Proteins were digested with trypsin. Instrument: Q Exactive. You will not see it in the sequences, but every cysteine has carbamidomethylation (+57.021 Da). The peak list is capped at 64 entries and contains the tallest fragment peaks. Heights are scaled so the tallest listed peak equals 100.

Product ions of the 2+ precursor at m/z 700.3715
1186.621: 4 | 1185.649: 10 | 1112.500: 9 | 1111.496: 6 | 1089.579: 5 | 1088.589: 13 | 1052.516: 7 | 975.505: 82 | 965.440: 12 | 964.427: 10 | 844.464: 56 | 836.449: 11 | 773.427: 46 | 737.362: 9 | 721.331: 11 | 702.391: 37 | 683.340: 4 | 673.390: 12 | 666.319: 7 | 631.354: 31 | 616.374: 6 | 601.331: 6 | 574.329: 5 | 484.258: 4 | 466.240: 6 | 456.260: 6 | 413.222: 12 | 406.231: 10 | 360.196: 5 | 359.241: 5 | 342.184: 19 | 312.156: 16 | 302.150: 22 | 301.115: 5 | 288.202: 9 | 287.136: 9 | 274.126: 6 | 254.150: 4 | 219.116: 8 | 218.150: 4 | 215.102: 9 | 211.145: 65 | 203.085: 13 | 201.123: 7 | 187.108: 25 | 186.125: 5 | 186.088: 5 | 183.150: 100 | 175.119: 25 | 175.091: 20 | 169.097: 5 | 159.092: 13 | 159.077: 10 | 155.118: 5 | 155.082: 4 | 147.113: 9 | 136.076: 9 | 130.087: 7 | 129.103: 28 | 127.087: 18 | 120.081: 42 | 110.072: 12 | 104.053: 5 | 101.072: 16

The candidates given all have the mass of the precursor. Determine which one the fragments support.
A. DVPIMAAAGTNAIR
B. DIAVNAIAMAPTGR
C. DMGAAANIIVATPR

Result: A, DVPIMAAAGTNAIR. b and y ions matched to peaks: 13 for A, 1 for B and 1 for C.

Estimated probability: 99%
Fragment matches: 175.119 y1, 288.202 y2, 359.241 y3, 574.329 y5, 631.354 y6, 702.391 y7, 773.427 y8, 844.464 y9, 975.505 y10, 1088.589 y11, 1185.649 y12, 215.102 b2, 312.156 b3, 456.260 y4-NH3, 187.108 a2, 287.136 int(TNA), 342.184 int(PIM), 413.222 int(PIMA), 484.258 int(PIMAA), 104.053 imm. M